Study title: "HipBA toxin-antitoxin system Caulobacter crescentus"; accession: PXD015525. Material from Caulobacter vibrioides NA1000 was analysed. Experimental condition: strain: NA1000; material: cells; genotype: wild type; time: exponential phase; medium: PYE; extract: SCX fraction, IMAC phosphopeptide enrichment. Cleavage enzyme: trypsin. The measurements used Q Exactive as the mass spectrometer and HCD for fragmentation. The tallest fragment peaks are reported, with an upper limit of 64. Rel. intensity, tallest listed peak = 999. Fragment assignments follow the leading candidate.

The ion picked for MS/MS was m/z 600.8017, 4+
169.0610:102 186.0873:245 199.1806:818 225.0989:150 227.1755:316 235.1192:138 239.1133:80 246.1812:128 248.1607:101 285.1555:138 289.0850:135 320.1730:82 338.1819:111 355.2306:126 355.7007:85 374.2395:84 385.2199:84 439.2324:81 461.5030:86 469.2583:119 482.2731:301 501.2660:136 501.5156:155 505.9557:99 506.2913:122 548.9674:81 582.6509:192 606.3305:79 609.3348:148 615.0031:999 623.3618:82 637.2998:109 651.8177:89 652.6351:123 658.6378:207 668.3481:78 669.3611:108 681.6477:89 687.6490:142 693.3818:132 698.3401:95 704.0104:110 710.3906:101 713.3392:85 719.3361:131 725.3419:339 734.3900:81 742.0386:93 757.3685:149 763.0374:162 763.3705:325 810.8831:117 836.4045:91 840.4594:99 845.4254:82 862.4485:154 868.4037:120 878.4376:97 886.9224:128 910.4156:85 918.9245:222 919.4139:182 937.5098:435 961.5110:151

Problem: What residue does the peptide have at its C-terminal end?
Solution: Lysine, K.

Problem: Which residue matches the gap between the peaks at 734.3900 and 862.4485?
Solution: The gap is 128.0585, which matches glutamine (Q), residue mass 128.0586.

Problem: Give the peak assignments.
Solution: 199.18 (a2); 227.18 (b2); 246.18 (y2); 320.17 (internal LSH-H2O); 338.18 (internal LSH); 374.24 (y4); 439.23 (internal LSHT); 606.33 (y6); 651.82 (b12++); 658.64 (y18+++); 687.65 (y19+++); 725.34 (y13++); 734.39 (y7); 763.04 (y21+++); 763.37 (y21+++ 13C); 810.88 (y15++); 836.40 (y16-CH4SO++); 845.43 (y8-NH3); 862.45 (y8); 868.40 (y16++); 886.92 (y17-CH4SO++); 910.42 (y17-NH3++); 918.92 (y17++); 961.51 (y9)

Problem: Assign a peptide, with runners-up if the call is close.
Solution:
* ILLSHTDGNFM[Oxidation]GHVQQTMGAVK	confident, 99%

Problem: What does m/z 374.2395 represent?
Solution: The peak at m/z 374.2395 is assigned to y4, which represents the last 4 residues (GAVK), charge 1+.

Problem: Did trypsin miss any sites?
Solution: No missed sites.

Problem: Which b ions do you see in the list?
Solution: b2 and b12.